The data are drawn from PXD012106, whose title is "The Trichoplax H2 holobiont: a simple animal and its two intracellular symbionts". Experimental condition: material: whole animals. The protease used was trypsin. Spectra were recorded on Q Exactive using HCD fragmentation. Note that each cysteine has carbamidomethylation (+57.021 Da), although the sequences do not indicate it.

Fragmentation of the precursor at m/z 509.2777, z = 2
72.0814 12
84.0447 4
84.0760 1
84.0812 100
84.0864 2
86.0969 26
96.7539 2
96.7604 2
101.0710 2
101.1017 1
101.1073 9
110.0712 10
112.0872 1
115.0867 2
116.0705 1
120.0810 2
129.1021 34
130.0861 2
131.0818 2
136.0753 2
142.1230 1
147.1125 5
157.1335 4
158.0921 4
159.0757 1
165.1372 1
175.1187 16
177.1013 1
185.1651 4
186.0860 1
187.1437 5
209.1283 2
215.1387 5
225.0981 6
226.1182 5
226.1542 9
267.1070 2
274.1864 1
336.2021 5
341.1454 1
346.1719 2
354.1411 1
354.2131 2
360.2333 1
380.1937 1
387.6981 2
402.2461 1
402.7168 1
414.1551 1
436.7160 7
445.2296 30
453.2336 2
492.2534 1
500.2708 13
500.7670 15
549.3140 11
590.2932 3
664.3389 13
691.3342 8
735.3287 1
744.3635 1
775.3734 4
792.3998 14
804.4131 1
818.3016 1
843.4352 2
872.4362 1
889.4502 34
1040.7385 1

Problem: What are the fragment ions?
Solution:
| m/z | ion |
|---|---|
| 175.1187 | y(1) |
| 274.1864 | y(2) |
| 402.2461 | y(3) |
| 549.3140 | y(4) |
| 664.3389 | y(5) |
| 792.3998 | y(6) |
| 889.4502 | y(7) |
| 445.2296 | y(7)(2+) |
| 226.1542 | b(2) |
| 354.2131 | b(3) |
| 744.3635 | b(6) |
| 843.4352 | b(7) |
| 158.0921 | y(1)-NH3 |
| 775.3734 | y(6)-NH3 |
| 387.6981 | y(6)-H2O(2+) |
| 436.7160 | y(7)-NH3(2+) |
| 209.1283 | b(2)-NH3 |
| 336.2021 | b(3)-H2O |
| 226.1182 | b(4)-H2O(2+) |
| 101.1073 | a(1) |
| 500.2708 | precursor-H2O(2+) |
| 500.7670 | precursor-NH3(2+) |
| 341.1454 | internal PQD |
| 72.0814 | imm(V) |
| 84.0447 | imm(Q-NH3) |
| 84.0812 | imm(K-NH3) |
| 101.0710 | imm(Q) |
| 112.0872 | imm(R-NH3) |
| 120.0810 | imm(F) |

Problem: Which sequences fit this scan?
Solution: KPQDFQVR, probability 0.99

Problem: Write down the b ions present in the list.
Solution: b2, b3, b6 and b7.

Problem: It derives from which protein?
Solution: C2 domain-containing protein (TRIADDRAFT_28445, B3S2V0, Trichoplax adhaerens), residues 140 to 147; it is shared, with other genes numbering 1.